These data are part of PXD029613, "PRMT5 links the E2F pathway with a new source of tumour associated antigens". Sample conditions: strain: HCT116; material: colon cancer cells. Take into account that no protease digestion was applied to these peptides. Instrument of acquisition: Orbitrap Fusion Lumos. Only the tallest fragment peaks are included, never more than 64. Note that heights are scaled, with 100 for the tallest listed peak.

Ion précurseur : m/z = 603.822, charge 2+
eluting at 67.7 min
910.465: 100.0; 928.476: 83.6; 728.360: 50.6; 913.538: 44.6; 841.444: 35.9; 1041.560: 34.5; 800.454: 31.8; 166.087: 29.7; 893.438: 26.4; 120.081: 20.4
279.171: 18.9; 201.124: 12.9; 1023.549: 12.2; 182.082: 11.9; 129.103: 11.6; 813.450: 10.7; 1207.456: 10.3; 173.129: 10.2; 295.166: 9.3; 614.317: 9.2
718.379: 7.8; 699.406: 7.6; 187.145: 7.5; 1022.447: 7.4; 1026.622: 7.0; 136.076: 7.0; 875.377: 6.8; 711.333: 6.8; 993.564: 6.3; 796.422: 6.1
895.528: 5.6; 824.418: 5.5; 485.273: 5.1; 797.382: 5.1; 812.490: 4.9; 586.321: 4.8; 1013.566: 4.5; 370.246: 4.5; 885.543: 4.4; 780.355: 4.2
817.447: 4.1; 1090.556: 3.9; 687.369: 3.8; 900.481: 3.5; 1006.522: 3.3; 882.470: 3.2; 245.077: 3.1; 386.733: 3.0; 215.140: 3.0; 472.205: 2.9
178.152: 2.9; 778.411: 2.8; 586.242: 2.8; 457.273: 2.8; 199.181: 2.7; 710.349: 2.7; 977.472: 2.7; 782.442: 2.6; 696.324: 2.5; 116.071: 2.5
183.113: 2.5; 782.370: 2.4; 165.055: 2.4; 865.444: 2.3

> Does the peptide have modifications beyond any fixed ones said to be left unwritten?
No, nothing to report.

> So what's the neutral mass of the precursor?
Evaluating 2 × (m/z − 1.00728) gives 1205.629 Da.

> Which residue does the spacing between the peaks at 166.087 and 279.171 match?
The gap comes to 113.084. The residue that fits is leucine or isoleucine (L/I), residue mass 113.084.

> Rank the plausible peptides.
KQLDENISLF
Match confidence: 0.99

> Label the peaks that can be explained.
mz,ion
120.081,Imm-F
166.087,y1+
173.129,internal IS-CO
183.113,internal IS-H2O
201.124,internal IS
245.077,internal DE
279.171,y2+
370.246,b3+
472.205,internal LDEN
485.273,b4+
586.321,a5+
614.317,b5+
710.349,b6-H2O+
711.333,b6-NH3+
728.360,b6+
813.450,a7+
824.418,b7-NH3+
841.444,b7+
900.481,a8+
910.465,b8-H2O+
928.476,b8+
1013.566,a9+
1023.549,b9-H2O+
1041.560,b9+
Likely also present: TIDKATGILLY/2 at m/z 604.35, with y1+ 182.082, b2+ 215.140, y2+ 295.166, b7+ 687.369, b8+ 800.454, b9+ 913.538, y9+ 993.564, b10+ 1026.622